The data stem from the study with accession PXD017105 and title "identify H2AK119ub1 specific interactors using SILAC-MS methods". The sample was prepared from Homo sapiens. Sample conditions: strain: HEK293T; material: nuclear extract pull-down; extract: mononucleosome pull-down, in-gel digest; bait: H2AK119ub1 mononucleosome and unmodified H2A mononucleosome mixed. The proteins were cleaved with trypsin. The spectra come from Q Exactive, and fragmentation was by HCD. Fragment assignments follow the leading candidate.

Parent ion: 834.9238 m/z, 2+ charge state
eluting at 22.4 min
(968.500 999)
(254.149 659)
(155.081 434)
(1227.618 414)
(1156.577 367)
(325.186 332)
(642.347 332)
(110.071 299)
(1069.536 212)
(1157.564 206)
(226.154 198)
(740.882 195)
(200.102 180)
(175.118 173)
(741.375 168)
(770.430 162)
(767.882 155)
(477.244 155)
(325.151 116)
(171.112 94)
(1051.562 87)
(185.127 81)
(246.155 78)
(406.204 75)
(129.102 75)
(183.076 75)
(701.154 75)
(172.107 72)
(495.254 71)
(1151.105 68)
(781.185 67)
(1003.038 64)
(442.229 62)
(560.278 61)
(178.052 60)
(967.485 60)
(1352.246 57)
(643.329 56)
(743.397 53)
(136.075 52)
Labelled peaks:
y1	185.127
y6	642.347
y7	743.397
y9	968.500
y10	1069.536
y11	1156.577
y12	1227.618
y15²⁺	740.882
b5	442.229
y2-H2O	254.149
b4-H2O	325.151
b6-H2O	495.254
int(PG)	155.081
int(VA)	171.112
int(PGVA)	325.186
Suggested sequence: STPGVASTPQTPVSSSR(+10.01), probability 99%
Calculated mass: 1667.8354 Da; Error: -1.4 ppm; Explained intensity: 61%; Source protein: Myb/SANT-like DNA-binding domain-containing protein 7 (MSANTD7, A0A1W2PQ72); Residues: 233-249; Species: Homo sapiens; Precursor neutral mass: 1667.833 Da